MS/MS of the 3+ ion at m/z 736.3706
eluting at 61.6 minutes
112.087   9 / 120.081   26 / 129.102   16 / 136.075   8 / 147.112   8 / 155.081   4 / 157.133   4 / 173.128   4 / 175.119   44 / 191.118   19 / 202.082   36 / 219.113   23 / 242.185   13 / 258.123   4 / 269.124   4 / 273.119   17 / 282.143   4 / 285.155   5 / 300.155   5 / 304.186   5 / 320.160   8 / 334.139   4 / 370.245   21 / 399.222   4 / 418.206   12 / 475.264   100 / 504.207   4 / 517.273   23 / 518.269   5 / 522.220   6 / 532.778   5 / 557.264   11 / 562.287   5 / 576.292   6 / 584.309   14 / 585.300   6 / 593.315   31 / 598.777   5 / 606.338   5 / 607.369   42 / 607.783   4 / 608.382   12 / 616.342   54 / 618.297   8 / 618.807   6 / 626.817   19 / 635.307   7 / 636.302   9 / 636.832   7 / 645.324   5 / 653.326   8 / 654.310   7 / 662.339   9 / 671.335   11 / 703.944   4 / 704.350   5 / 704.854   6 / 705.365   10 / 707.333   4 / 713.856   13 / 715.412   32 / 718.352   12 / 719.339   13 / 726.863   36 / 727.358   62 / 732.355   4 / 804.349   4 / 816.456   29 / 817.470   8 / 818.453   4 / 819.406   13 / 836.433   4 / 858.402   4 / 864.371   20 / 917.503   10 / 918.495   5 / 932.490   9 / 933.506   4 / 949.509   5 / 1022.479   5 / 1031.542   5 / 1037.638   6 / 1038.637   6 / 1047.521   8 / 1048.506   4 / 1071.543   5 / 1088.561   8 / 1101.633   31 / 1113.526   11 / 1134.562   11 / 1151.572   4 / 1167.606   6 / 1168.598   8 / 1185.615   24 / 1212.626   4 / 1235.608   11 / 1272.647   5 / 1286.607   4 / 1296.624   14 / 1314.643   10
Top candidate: SNAPTTVYTSPGNTTVVVQDR, high, 99%
Molecular formula: C93H151N27O35 | Monoisotopic mass: 2206.0866 Da | Cleavages seen: 14 of 20 | Order taken from the database: S1-N2, P4-V7, Y8-T9, Q19-D20
Annotated peaks: 112.087 imm R-NH3 | 136.075 imm Y | 175.119 y1 | 202.082 b2 | 269.124 internal-PGN | 273.119 b3 | 282.143 internal-PTT-H2O | 300.155 internal-PTT | 399.222 internal-PTTV | 418.206 y3 | 517.273 y4 | 562.287 internal-PTTVY | 584.309 y11-H2O^2+ | 593.315 y11^2+ | 616.342 y5 | 636.832 y12^2+ | 653.326 b7-H2O | 654.310 b7-NH3 | 671.335 b7 | 715.412 y6 | 816.456 y7 | 917.503 y8 | 1022.479 b10 | 1031.542 y9 | 1071.543 y10-NH3 | 1088.561 y10 | 1167.606 y11-H2O | 1168.598 y11-NH3 | 1185.615 y11 | 1272.647 y12
Likely interfering peptide: FATSDLNDLYRR [z=2] - 219.113 b2 | 320.160 b3 | 522.220 b5 | 607.369 y4 | 635.307 b6 | 836.433 y6 | 864.371 b8 | 1151.572 y9 | 1296.624 b11

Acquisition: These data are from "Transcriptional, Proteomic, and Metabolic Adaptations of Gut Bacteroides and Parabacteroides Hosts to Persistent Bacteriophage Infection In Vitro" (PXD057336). Proteolysis was carried out with trypsin. Spectra from Orbitrap Exploris 480, fragmentation method HCD.